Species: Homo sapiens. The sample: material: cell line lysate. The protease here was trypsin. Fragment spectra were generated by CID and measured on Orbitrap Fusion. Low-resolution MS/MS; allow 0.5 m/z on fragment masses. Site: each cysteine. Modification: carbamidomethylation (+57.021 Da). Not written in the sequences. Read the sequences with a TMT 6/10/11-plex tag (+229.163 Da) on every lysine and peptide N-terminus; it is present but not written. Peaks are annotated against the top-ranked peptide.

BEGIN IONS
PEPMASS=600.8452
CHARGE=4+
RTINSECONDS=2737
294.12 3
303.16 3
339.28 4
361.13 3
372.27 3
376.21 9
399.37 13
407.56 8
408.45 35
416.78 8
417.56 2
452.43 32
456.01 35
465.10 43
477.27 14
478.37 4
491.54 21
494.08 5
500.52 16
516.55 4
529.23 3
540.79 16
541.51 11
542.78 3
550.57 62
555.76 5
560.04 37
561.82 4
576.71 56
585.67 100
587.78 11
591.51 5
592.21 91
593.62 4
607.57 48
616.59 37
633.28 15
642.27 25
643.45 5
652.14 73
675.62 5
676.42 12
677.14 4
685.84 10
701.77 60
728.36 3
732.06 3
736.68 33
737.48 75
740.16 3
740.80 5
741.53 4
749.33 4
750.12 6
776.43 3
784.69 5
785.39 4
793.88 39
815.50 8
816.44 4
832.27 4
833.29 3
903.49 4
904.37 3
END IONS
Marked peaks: 376.21 y1 +K; 477.27 y2 +T; 815.50 y5 +PLQ; 408.45 y5++; 465.10 y6++ +L; 500.52 y7++ +A; 585.67 y9++ +AV; 642.27 y10++ +L; 685.84 y11++ +S; 361.13 b1 +M; 832.27 b6; 416.78 b6++; 903.49 b7 +A; 560.04 b9++ +QS; 616.59 b10++ +L; 652.14 b11++ +A; 701.77 b12++ +V; 736.68 b13++ +A; 793.88 b14++ +L; 676.42 y11-H2O++; 607.57 b10-H2O++; 478.37 y2 M+1; 816.44 y5 M+1; 833.29 b6 M+1
Leading candidate: MPSESAAQSLAVALPLQTK (99%)
Modifications: only the fixed ones | Calculated mass: 2399.3500 Da | Precursor error: +0.7 ppm | Matched intensity: 53% | From protein: Pleiotropic regulator 1 (PLRG1, O43660) | Protein's organism: Homo sapiens